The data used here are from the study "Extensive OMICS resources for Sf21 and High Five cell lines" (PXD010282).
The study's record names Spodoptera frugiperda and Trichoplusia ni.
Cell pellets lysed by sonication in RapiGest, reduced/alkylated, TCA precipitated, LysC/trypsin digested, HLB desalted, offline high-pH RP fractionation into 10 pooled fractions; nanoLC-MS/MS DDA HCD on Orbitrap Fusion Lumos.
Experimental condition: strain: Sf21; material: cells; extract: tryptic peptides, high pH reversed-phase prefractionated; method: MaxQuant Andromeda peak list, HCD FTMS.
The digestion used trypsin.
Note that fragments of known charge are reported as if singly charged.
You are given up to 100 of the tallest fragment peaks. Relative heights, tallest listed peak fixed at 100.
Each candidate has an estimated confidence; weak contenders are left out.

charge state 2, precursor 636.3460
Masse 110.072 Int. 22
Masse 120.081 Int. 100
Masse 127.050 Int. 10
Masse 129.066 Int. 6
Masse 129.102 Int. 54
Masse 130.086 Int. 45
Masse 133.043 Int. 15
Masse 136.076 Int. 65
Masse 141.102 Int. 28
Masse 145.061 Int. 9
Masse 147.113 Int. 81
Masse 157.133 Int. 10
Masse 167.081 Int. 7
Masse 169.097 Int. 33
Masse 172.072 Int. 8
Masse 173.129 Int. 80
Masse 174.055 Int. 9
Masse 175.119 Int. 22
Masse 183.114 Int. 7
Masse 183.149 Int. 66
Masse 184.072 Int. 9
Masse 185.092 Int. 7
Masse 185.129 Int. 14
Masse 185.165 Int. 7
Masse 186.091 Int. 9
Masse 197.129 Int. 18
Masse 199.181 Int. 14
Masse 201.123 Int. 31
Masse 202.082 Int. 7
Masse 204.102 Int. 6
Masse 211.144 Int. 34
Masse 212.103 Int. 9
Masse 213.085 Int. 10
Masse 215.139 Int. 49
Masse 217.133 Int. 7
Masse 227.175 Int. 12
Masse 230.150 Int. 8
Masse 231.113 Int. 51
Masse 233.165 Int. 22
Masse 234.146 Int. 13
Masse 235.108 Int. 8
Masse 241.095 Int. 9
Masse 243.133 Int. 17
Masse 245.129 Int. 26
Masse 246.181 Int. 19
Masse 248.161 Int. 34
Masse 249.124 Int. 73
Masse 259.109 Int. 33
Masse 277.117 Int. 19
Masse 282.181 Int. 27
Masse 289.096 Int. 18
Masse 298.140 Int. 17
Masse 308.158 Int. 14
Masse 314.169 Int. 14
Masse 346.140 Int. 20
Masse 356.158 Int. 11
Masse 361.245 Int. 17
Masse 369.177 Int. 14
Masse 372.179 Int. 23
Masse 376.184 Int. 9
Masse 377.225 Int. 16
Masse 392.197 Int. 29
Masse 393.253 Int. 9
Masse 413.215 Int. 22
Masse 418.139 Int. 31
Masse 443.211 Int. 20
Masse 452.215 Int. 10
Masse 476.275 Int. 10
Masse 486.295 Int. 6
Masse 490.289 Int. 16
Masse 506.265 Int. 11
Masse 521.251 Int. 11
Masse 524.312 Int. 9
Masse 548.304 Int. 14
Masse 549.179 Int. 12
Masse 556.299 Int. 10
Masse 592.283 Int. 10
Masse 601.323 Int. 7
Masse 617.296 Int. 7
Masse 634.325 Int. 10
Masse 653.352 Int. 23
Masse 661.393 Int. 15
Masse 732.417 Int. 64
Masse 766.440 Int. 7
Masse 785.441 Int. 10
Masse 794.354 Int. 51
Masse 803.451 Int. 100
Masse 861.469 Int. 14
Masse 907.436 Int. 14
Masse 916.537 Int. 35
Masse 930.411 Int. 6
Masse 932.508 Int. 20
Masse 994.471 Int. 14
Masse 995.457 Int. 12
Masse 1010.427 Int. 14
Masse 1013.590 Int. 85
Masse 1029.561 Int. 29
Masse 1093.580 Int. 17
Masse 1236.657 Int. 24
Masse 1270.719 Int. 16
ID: GSNPLALEEITK (firm, 99%)
PTMs: none | Precursor error: +0.4 ppm | Intensity explained: 32% | Bonds covered: 9 of 11 | Organism: Spodoptera frugiperda
What each peak is:
b2-H2O: 127.050
y1-H2O: 129.102
y1-NH3: 130.086
b2: 145.061
y1: 147.113
y2-H2O: 230.150
b3-H2O: 241.095
y2: 248.161
internal PLA: 282.181
internal ALE: 314.169
b4: 356.158
y3: 361.245
internal LEE: 372.179
internal ALEE: 443.211
b5-NH3: 452.215
y4: 490.289
internal PLALE: 524.312
y5-H2O: 601.323
internal PLALEE: 653.352
y6: 732.417
y7-H2O: 785.441
y7: 803.451
y8: 916.537
y9: 1013.590